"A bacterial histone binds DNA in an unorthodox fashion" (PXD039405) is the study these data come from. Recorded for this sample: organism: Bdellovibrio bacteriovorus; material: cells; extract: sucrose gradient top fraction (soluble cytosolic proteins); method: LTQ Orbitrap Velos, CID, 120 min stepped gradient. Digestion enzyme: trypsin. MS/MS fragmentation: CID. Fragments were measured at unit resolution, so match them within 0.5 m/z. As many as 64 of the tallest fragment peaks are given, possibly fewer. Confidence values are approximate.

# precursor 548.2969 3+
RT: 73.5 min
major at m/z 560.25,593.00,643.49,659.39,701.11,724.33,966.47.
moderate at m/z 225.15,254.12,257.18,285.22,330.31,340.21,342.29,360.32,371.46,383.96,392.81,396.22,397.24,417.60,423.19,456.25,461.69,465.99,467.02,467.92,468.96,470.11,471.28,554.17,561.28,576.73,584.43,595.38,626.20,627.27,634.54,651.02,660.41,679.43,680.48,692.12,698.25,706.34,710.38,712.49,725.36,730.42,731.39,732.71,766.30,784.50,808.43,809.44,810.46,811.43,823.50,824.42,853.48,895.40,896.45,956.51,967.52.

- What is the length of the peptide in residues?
  Length: 15 residues.

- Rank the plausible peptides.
  ELDTLRGQAVAEVNK, 99%

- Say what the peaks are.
    360.32 y3
  560.25 y5
  659.39 y6
  730.42 y7
  593.00 y11^2+
  643.49 y12^2+
  701.11 y13^2+
  342.29 y3-18
  471.28 y4-18
  225.15 b2-18
  340.21 b3-18
  710.38 b6-18
  966.47 b9-18
  330.31 y6^2+ or a3
  692.12 b13^2+ or y13-18^2+
  561.28 y5 isotope
  660.41 y6 isotope
  731.39 y7 isotope
  967.52 b9-18 isotope

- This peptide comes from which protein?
  Pyruvate, phosphate dikinase (ppdK, Q6MNT6, Bdellovibrio bacteriovorus), residues 739 to 753.

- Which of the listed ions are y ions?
  y3, y5, y6, y7, y11, y12 and y13.

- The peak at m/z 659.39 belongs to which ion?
  m/z 659.39 corresponds to y6, i.e. the last 6 residues (VAEVNK), charge 1+.

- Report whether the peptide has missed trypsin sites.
  1, on the C-terminal side of R6.